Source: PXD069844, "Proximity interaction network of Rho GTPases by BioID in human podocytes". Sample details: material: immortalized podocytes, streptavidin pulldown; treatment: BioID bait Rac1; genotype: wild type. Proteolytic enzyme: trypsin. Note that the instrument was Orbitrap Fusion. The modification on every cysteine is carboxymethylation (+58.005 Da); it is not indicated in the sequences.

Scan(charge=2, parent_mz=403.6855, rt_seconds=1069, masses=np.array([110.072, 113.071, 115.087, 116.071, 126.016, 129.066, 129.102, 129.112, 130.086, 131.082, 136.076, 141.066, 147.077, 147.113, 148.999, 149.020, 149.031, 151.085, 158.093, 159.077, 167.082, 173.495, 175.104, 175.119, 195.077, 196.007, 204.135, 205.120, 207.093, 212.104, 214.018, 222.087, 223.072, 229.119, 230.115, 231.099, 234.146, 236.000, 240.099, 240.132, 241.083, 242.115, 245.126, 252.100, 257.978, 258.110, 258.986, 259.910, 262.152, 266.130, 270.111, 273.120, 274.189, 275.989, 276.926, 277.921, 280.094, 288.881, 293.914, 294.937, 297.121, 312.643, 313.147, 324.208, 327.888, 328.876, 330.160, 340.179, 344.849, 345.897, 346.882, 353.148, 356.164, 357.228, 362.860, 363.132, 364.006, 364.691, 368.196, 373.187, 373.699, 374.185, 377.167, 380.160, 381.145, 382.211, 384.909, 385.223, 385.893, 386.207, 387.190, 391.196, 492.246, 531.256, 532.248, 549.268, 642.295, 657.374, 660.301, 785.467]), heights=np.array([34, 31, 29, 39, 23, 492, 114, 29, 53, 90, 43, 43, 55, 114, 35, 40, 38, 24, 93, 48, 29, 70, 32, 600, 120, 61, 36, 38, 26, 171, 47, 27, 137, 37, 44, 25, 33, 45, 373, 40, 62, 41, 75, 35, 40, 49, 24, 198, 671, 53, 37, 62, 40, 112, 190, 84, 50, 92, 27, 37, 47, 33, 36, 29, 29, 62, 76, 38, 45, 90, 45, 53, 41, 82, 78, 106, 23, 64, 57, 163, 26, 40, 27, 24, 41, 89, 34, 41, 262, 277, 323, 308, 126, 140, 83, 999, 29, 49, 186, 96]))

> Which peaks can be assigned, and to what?
175.119 (y1+), 262.152 (y2+), 391.196 (y3+), 492.246 (y4+), 549.268 (y5+), 258.110 (b2+), 158.093 (y1-NH3+), 245.126 (y2-NH3+), 373.187 (y3-H2O+), 531.256 (y5-H2O+), 266.130 (y5-H2O++), 660.301 (y6-NH3+), 330.160 (y6-H2O++), 240.099 (b2-H2O+), 241.083 (b2-NH3+), 297.121 (b3-H2O+), 230.115 (a2+), 131.082 (internal GT-CO), 141.066 (internal GT-H2O), 159.077 (internal GT), 231.099 (internal TE)

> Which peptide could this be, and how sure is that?
EQGTESR
Confidence: 0.98

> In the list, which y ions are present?
y1, y2, y3, y4 and y5.

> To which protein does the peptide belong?
Lamina-associated polypeptide 2, isoform alpha (TMPO, P42166), residues 151 to 157.